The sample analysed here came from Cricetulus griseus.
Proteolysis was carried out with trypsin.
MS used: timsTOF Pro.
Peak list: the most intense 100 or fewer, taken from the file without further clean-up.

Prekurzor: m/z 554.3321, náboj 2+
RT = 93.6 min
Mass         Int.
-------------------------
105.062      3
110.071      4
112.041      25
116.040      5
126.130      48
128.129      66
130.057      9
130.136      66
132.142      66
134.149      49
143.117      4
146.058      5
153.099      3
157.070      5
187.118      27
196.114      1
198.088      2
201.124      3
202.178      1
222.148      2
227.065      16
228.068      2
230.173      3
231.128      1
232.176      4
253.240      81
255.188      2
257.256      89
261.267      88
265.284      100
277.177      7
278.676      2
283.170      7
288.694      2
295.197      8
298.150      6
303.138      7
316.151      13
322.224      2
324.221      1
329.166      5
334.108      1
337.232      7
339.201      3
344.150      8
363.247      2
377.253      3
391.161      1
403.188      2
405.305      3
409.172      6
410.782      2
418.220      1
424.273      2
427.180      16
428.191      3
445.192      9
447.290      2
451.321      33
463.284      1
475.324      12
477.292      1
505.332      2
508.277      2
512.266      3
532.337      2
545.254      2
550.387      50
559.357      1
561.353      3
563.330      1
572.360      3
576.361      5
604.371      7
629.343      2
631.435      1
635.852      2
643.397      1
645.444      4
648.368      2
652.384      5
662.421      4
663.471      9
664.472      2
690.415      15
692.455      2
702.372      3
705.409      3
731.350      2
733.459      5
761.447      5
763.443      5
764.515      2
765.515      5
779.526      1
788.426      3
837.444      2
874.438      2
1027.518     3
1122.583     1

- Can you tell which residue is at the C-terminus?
  Lysine, K.

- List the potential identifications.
  * (ac)-SDVTIVK(tmtpro) | 98%

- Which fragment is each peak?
  451.321 = y1, 550.387 = y2, 663.471 = y3, 764.515 = y4, 344.150 = b3, 445.192 = b4, 227.065 = b2-H2O, 427.180 = b4-H2O, 316.151 = a3, 126.130 = tag reporter, 128.129 = tag reporter, 130.136 = tag reporter, 132.142 = tag reporter, 134.149 = tag reporter, 228.068 = b2-H2O M+1, 664.472 = y3 M+1

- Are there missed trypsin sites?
  Missed cleavages: none.

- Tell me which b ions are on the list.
  b3 and b4.

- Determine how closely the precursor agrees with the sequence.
  Calculated m/z 554.3327 implies an error of -1.0 ppm.

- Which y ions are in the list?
  y1, y2, y3 and y4.